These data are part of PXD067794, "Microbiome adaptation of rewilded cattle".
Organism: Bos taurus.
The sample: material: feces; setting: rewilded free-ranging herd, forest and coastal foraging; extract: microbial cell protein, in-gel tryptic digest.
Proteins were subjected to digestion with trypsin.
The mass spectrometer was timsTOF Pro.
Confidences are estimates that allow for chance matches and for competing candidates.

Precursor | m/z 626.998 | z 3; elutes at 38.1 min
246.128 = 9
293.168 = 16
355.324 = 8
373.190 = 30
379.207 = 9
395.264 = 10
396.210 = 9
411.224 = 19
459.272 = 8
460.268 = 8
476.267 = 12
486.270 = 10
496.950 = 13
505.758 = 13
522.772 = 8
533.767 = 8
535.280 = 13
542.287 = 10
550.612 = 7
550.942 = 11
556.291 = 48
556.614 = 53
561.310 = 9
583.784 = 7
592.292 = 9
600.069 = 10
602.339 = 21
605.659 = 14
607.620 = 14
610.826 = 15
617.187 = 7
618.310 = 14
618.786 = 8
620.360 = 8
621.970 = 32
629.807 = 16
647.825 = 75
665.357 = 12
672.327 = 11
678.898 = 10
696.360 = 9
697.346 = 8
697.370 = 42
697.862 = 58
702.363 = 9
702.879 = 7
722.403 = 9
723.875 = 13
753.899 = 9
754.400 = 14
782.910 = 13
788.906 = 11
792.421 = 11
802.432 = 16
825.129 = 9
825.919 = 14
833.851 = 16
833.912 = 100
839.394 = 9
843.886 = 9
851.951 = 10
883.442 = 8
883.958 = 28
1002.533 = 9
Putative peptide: IVC(cam)LVLDKSGSM(ox)TIGNR
Reliability: 90%
PTMs: carbamidomethylation on C3 and oxidation on M12 | Chemical formula: C78H139N23O26S2 | Calculated mass: 1877.9703 Da | Matched intensity: 32% | Bond coverage: 7 of 16 | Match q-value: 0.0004 | Protein match: Calcium-activated chloride channel regulator 1 (CLCA1, F1MGZ5) | Residues: 306-322 | Species: Bos taurus | Neutral mass: 1877.972 Da
Matched peaks: 459.272 is y4 | 533.767 is y10++ | 647.825 is y12++ +LD | 697.370 is y13++ +V | 753.899 is y14++ +L | 833.912 is y15++ +C(cam) | 883.442 is y16++ +V | 373.190 is b3 +IVC(cam) | 486.270 is b4 +L | 1002.533 is y10-CH4SO | 665.357 is y13-CH4SO++ | 605.659 is precursor-CH4SO+++ | 754.400 is y14++ 13C